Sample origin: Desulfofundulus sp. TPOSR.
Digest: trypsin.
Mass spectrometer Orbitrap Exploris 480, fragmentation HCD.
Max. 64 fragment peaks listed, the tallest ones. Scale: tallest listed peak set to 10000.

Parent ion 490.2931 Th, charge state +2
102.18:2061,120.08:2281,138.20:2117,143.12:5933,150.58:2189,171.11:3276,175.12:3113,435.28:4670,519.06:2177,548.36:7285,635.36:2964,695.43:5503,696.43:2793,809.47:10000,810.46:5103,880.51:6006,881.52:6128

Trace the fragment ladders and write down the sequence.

The precursor is at m/z 490.2931, its charge is 2+, and its neutral mass is 978.572 Da.

y fragments, read from the C-terminus, starting with one water and one proton (19.018):
y1 175.12: +156.10 = R
y3 435.28: +260.16 = possibly F + L/I (order not shown)
y4 548.36: +113.08 = L/I
y5 695.43: +147.07 = F
y6 809.47: +114.04 = N
y7 880.51: +71.04 = A
The last y ion falls 99.07 short of MH+, which corresponds to V

Together the steps give VANFL<260.16>R, with each open stretch written as its mass. Leu and Ile weigh the same, so both are written L.

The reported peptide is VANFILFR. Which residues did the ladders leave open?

LF accounts for the 260.16 gap (calc. 260.152).
Total: 978.565 Da calculated, 978.572 Da from the precursor.

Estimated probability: 99%
Fragment assignments:
* 809.47 = y6+
* 548.36 = y4+
* 881.52 = y7+ 13C
* 880.51 = y7+
* 143.12 = a2+
* 695.43 = y5+
* 435.28 = y3+
* 171.11 = b2+
* 175.12 = y1+
* 120.08 = F immonium